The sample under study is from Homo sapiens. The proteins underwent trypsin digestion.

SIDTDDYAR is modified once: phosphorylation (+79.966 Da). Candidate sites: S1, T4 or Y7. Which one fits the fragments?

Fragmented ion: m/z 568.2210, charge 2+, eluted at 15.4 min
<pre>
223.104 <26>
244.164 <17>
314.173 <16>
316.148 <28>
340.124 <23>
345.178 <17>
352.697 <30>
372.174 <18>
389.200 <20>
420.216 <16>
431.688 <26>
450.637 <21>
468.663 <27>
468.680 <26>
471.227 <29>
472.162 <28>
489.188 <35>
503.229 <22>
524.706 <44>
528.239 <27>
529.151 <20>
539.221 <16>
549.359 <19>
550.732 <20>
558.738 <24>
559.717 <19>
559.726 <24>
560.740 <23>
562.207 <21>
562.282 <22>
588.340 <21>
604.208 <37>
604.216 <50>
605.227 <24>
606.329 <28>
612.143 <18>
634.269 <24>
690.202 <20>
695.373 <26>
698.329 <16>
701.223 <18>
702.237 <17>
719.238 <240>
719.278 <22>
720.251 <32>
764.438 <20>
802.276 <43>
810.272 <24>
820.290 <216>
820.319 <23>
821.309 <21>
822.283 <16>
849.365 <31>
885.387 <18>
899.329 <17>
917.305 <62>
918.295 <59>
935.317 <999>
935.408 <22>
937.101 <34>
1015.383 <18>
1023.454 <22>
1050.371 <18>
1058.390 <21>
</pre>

The modification resides on Y7; written in full, SIDTDDY(+79.97)AR. Y7, not T4, is consistent with y(3) at 489.188, y(4) at 604.216 and y(5) at 719.238. Take y(5) at 719.238, y(6) at 820.290 and y(7) at 935.317: this evidence fits Y7 and not S1.

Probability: 0.99
Fragment ions: y(3) at 489.188, y(4) at 604.216, y(5) at 719.238, y(6) at 820.290, y(7) at 935.317, y(8)++ at 524.706, b(3) at 316.148, y(3)-NH3 at 472.162, y(5)-H2O at 701.223, y(6)-H2O at 802.276, y(7)-H2O at 917.305, y(7)-NH3 at 918.295